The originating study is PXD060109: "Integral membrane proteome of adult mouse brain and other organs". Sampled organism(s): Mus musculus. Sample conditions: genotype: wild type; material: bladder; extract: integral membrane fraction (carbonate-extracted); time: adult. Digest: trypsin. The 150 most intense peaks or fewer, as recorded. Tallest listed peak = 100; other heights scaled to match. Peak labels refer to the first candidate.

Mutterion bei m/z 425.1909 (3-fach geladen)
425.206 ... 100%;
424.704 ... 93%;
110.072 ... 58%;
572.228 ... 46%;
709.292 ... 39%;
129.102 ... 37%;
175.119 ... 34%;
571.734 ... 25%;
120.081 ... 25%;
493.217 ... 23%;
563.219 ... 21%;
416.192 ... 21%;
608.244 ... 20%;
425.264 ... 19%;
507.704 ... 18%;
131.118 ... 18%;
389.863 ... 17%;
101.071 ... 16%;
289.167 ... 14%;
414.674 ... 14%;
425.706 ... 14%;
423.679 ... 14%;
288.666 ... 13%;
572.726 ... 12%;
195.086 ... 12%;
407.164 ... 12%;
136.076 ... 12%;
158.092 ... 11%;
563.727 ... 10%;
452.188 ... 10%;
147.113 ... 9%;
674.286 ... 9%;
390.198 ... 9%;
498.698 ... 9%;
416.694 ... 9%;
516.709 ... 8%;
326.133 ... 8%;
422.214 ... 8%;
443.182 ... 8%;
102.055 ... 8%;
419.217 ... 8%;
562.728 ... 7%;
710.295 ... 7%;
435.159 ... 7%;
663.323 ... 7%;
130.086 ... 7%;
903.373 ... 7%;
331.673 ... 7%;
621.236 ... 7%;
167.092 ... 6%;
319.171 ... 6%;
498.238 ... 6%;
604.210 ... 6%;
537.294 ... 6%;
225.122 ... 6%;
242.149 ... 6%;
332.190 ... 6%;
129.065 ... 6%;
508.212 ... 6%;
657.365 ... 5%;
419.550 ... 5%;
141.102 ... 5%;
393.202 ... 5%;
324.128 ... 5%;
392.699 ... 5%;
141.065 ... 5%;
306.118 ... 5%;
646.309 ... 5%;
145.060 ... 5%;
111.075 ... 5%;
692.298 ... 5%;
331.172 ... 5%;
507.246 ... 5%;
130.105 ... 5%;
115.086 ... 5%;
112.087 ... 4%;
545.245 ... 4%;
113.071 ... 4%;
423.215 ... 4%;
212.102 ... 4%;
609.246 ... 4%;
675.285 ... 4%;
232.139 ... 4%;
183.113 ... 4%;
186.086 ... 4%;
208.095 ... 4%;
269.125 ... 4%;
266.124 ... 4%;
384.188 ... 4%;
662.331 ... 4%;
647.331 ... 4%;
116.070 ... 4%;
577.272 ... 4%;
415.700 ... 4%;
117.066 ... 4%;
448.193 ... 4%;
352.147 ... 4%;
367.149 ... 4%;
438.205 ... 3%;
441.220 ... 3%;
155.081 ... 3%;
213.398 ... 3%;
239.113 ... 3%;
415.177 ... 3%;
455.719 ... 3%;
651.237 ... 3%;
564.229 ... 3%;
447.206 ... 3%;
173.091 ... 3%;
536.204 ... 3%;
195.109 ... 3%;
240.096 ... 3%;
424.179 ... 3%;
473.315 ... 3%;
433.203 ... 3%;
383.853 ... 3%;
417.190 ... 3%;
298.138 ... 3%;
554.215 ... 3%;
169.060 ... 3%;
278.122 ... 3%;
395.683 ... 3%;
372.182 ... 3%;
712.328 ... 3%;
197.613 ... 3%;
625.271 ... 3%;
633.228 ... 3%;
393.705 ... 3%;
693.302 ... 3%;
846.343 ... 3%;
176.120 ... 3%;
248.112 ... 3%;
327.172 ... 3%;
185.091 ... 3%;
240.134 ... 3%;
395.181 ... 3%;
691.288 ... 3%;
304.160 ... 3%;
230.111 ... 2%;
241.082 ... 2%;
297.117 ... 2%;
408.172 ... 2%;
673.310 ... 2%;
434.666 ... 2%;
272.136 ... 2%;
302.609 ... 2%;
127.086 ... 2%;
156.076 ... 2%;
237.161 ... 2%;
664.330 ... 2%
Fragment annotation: 110.072 is imm H, 572.228 is y10-NH3²⁺, 709.292 is y6, 175.119 is y1, 571.734 is y10-H2O²⁺, 493.217 is y4, 608.244 is y5, 507.704 is y9-H2O²⁺, 101.071 is imm Q, 414.674 is y7-H2O²⁺, 572.726 is y10-NH3²⁺ isotope, 158.092 is y1-NH3, 452.188 is y8²⁺, 516.709 is y9²⁺, 443.182 is y8-H2O²⁺, 102.055 is imm E, 710.295 is y6 isotope, 903.373 is y8, 319.171 is y3, 225.122 is b2-NH3, 242.149 is b2, 324.128 is int(EGH), 306.118 is int(EGH-H2O), 111.075 is imm H isotope, 112.087 is imm R-NH3, 609.246 is y5 isotope, 232.139 is y2, 415.177 is y7-H2O²⁺ isotope, 846.343 is y7, 176.120 is y1 isotope, 691.288 is y6-H2O
ID: LQEGHTDC(+71.04)SGR
Confidence: 0.90
Modifications: propionamide on C8; Monoisotopic mass: 1272.5517 Da; Precursor error: -0.6 ppm; From protein: Scavenger receptor cysteine-rich type 1 protein M130 (Cd163, Q2VLH6); Organism: Mus musculus; Precursor neutral mass: 1272.551 Da; Residues whose order the peaks leave open: L1-Q2